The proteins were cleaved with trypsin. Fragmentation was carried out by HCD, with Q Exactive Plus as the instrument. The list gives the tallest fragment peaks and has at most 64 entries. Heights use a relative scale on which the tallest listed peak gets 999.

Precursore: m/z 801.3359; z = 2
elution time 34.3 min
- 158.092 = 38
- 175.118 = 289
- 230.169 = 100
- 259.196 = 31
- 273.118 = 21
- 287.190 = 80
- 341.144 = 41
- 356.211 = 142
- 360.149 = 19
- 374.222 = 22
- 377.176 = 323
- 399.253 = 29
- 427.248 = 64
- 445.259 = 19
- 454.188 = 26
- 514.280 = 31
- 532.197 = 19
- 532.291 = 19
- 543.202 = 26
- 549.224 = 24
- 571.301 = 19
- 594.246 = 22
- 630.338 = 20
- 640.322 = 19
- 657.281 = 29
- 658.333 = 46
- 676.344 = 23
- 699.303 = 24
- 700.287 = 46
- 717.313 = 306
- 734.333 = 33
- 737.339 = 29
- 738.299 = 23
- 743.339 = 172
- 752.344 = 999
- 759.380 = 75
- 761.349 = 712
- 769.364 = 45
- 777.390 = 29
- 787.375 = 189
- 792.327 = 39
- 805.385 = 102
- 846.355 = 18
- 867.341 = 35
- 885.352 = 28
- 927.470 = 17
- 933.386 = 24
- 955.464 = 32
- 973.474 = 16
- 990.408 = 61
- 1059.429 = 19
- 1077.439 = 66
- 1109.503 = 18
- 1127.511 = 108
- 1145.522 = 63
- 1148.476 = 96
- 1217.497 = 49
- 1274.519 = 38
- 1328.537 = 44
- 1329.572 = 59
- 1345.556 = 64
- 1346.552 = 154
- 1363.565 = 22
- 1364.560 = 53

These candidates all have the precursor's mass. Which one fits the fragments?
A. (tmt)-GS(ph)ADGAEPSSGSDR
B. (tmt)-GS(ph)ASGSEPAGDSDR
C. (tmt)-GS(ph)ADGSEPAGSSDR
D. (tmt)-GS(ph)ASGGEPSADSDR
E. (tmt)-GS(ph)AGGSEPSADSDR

(B)
Matched b and y ions per candidate: 6 for A, 12 for B, 6 for C, 8 for D and 6 for E.

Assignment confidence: confident
Identified fragments:
158.092	y1-NH3
175.118	y1
230.169	tag ion
259.196	a1
273.118	y2-NH3
287.190	b1
341.144	internal PAGD
356.211	b2-H3PO4
360.149	y3-NH3
377.176	y3
427.248	b3-H3PO4
454.188	b2
514.280	b4-H3PO4
532.197	y5-NH3
543.202	internal PAGDSD
549.224	y5
571.301	b5-H3PO4
594.246	b4-H2O
658.333	b6-H3PO4
699.303	y7-H2O
700.287	y7-NH3
717.313	y7
738.299	b6-H2O
752.344	prec-H3PO4++
787.375	b7-H3PO4
792.327	prec-H2O++
846.355	y8
867.341	b7-H2O
885.352	b7
933.386	y9
955.464	b9-H3PO4
990.408	y10
1059.429	y11-H2O
1077.439	y11
1127.511	b11-H3PO4
1148.476	y12
1217.497	y13-H3PO4
1329.572	b13-H3PO4